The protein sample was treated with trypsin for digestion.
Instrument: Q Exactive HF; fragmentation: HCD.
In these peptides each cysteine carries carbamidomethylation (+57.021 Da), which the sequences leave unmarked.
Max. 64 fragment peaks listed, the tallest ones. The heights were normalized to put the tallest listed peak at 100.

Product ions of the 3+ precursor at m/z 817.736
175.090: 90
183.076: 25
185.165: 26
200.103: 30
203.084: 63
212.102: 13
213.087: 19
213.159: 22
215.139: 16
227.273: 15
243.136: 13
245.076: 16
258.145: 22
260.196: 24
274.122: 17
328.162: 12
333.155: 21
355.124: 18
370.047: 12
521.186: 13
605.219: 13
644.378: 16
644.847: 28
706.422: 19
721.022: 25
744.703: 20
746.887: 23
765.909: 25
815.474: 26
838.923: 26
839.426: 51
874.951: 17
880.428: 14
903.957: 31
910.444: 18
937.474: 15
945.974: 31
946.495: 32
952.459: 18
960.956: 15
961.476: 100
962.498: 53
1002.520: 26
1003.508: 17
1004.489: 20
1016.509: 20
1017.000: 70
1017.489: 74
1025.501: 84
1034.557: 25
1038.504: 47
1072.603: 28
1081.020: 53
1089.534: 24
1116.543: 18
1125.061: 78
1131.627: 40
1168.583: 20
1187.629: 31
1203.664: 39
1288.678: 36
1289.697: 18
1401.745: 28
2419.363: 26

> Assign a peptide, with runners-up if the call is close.
AMAQQDEFELTDEKWQQILK (confidence 99%)

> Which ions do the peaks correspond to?
y2 +LK 260.20
y6 815.47
y8 +EK 1072.60
y9 +D 1187.63
y10 +T 1288.68
y10^2+ 644.85
y12^2+ +EL 765.91
y14^2+ +EF 903.96
y15^2+ +D 961.48
y16^2+ +Q 1025.50
y17^2+ +Q 1089.53
y18^2+ +A 1125.06
b2 +AM 203.08
b3 +A 274.12
y15-H2O^2+ 952.46
y16-H2O^2+ 1016.51
y16-NH3^2+ 1017.00
y17-NH3^2+ 1081.02
y18-NH3^2+ 1116.54
a2 175.09
internal AQ 200.10
internal LT 215.14
internal DE 245.08
internal EK 258.15
internal AQQ 328.16
internal DEFE 521.19